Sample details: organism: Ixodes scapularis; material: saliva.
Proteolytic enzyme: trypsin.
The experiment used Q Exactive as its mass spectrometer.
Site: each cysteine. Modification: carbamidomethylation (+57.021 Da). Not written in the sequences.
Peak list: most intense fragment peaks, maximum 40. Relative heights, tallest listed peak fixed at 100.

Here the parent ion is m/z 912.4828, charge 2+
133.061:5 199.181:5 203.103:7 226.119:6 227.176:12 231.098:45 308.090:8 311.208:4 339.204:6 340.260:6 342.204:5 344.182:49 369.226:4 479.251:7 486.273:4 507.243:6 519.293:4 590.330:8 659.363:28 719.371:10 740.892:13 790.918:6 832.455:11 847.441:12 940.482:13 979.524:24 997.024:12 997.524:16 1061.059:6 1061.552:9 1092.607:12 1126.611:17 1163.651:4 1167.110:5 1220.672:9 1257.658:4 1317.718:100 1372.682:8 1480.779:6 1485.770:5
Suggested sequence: TELYPGAIFLEAGTVSR
How sure: confident, 99%
Modified residues: none
Chemical formula: C83H130N20O26
Mass error: +2.5 ppm
Protein: Secreted protein, putative (8024257, B7P3Y8)
Protein positions: 57-73
Species: Ixodes scapularis
Observed mass: 1822.951 Da
Stretches of unproven order: T1-E2, G13-R17
What each peak is:
mz,ion
203.103,a2+
226.119,int(PGA)
231.098,b2+
339.204,int(PGAI)
344.182,b3+
479.251,a4+
486.273,int(PGAIF)
507.243,b4+
519.293,y5+
590.330,y6+
659.363,y13++
719.371,y7+
740.892,y14++
832.455,y8+
979.524,y9+
1092.607,y10+
1163.651,y11+
1220.672,y12+
1317.718,y13+
1480.779,y14+
Looks chimeric with: LLILDMPENQLTSLPK (2+), giving b2+ 227.176, b3+ 340.260, y10+ 1126.611, y11+ 1257.658, y12+ 1372.682, y13+ 1485.770